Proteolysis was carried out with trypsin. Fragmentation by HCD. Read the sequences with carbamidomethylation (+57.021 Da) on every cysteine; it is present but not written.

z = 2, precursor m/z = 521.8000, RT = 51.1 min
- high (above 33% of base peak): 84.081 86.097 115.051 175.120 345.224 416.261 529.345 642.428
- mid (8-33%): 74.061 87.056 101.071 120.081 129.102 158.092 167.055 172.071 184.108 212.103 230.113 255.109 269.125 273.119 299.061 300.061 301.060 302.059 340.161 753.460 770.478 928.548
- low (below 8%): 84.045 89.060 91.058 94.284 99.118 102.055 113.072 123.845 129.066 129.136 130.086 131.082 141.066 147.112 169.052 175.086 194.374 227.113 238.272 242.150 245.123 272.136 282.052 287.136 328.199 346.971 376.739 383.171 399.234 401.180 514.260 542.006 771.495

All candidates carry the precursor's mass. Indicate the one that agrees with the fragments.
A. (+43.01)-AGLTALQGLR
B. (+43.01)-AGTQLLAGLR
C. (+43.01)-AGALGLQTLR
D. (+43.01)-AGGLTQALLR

B: (+43.01)-AGTQLLAGLR. How many b and y ions does each candidate match? 5 for A, 12 for B, 4 for C and 4 for D.

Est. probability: 0.90
Peaks accounted for: 175.120 y1 +R, 345.224 y3 +GL, 416.261 y4 +A, 529.345 y5 +L, 642.428 y6 +L, 770.478 y7 +Q, 928.548 y9 +GT, 115.051 b1 +(+43.01)-A, 172.071 b2 +G, 273.119 b3 +T, 401.180 b4 +Q, 514.260 b5 +L, 158.092 y1-NH3, 328.199 y3-NH3, 399.234 y4-NH3, 753.460 y7-NH3, 255.109 b3-H2O, 383.171 b4-H2O, 87.056 a1, 245.123 a3, 129.066 int(AG), 212.103 int(TQ-H2O), 230.113 int(TQ), 242.150 int(QL), 269.125 int(GTQ-H2O), 287.136 int(GTQ), 74.061 immonium T, 84.045 immonium Q-NH3, 86.097 immonium L/I, 101.071 immonium Q